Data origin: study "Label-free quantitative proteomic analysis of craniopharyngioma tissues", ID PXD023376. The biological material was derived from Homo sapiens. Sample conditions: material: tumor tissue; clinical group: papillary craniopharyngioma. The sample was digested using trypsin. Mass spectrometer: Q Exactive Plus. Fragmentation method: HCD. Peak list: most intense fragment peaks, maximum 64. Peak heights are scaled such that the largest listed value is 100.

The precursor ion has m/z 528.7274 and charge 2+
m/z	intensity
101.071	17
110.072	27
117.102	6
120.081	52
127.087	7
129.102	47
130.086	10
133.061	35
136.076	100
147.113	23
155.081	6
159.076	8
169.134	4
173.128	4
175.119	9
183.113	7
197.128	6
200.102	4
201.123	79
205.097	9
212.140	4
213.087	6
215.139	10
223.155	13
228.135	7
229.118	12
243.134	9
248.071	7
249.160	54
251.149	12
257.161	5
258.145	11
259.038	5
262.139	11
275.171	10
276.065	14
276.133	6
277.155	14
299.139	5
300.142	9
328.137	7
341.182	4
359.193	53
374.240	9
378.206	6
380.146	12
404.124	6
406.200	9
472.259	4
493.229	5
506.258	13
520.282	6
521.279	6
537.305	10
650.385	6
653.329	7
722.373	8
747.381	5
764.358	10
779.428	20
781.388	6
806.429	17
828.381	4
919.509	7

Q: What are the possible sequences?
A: DC(+57.02)QFFPDK 99%

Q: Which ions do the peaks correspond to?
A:
mz,ion
101.071,Imm-Q
120.081,Imm-F
129.102,y1-H2O
130.086,y1-NH3
147.113,y1
248.071,a2
262.139,y2
276.065,b2
341.182,y3-H2O
359.193,y3
404.124,b3
506.258,y4
653.329,y5
764.358,y6-NH3
781.388,y6

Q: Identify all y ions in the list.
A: y1, y2, y3, y4, y5 and y6.

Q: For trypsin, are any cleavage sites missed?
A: None were missed.

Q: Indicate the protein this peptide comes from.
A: Calcium-activated chloride channel regulator 4 (CLCA4, Q14CN2), residues 222 to 229.